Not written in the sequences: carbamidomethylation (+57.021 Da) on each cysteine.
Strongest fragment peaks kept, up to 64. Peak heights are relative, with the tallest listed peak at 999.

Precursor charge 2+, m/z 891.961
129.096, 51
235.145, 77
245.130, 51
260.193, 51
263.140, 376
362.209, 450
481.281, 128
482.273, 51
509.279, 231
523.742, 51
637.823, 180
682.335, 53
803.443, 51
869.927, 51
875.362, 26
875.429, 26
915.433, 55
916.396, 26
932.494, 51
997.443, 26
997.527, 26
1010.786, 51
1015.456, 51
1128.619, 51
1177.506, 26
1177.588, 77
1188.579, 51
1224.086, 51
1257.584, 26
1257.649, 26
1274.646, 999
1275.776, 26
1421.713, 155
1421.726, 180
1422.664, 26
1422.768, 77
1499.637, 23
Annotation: y2 +LK 260.193; y7 803.443; y8 +E 932.494; y11 +GST 1177.588; y12 +P 1274.646; y12²⁺ 637.823; y13 +F 1421.713; b2 +YV 263.140; b3 +V 362.209; b4 +F 509.279; b2-H2O 245.130; a2 235.145; a4 481.281
Best hit: YVVFPGSTEEVSEVLK (prob. 90%)
Theoretical neutral mass: 1781.9087 Da
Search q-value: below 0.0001
Residues the ladder does not order: Y1-V2, G6-T8, E10-V14, L15-K16

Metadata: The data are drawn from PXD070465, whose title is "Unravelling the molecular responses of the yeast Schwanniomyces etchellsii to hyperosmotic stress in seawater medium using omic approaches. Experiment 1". The sample: organism: Schwanniomyces etchellsii; strain: CECT 11406; material: yeast cells. Digestion enzyme: trypsin. Data acquired on TripleTOF 6600+.